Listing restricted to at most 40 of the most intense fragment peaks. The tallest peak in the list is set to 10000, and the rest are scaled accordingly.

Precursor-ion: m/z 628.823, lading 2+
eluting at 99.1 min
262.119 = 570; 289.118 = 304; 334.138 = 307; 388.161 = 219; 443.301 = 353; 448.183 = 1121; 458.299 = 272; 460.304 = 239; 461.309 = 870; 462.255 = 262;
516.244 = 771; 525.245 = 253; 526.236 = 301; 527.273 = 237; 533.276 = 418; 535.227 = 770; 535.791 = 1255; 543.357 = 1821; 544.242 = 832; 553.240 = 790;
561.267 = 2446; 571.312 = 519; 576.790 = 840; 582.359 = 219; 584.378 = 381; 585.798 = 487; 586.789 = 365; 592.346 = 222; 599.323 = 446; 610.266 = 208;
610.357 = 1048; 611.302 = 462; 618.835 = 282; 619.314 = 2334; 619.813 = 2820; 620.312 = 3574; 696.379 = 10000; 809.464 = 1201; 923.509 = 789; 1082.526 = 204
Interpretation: DAFNLPSSHLR [0.99]
PTMs: none; Formula: C55H85N17O17; Share of listed intensity explained: 65%; Cleavages seen: 7 of 10; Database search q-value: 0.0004; Protein's organism: Homo sapiens; Residues the ladder does not order: S7-L10
Peaks accounted for:
262.119 = 570 <int. FN>; 289.118 = 304 <unknown>; 334.138 = 307 <b3>; 388.161 = 219 <unknown>; 443.301 = 353 <unknown>; 448.183 = 1121 <b4>; 458.299 = 272 <unknown>; 460.304 = 239 <unknown>; 461.309 = 870 <unknown>; 462.255 = 262 <y8 2+>;
516.244 = 771 <unknown>; 525.245 = 253 <unknown>; 526.236 = 301 <unknown>; 527.273 = 237 <y9-NH3 2+>; 533.276 = 418 <unknown>; 535.227 = 770 <unknown>; 535.791 = 1255 <y9 2+>; 543.357 = 1821 <unknown>; 544.242 = 832 <b5-NH3>; 553.240 = 790 <unknown>;
561.267 = 2446 <b5>; 571.312 = 519 <y10 2+>; 576.790 = 840 <unknown>; 582.359 = 219 <unknown>; 584.378 = 381 <unknown>; 585.798 = 487 <unknown>; 586.789 = 365 <unknown>; 592.346 = 222 <unknown>; 599.323 = 446 <y5>; 610.266 = 208 <unknown>;
610.357 = 1048 <unknown>; 611.302 = 462 <unknown>; 618.835 = 282 <unknown>; 619.314 = 2334 <unknown>; 619.813 = 2820 <precursor-H2O 2+>; 620.312 = 3574 <precursor-NH3 2+>; 696.379 = 10000 <y6>; 809.464 = 1201 <y7>; 923.509 = 789 <y8>; 1082.526 = 204 <b10>

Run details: Source species: Homo sapiens. Experimental condition: material: peripheral blood mononuclear cells; clinical group: acute myeloid leukemia; extract: HLA-bound peptides (immunoprecipitation). Protease digestion: not performed. Precursors were fragmented using CID.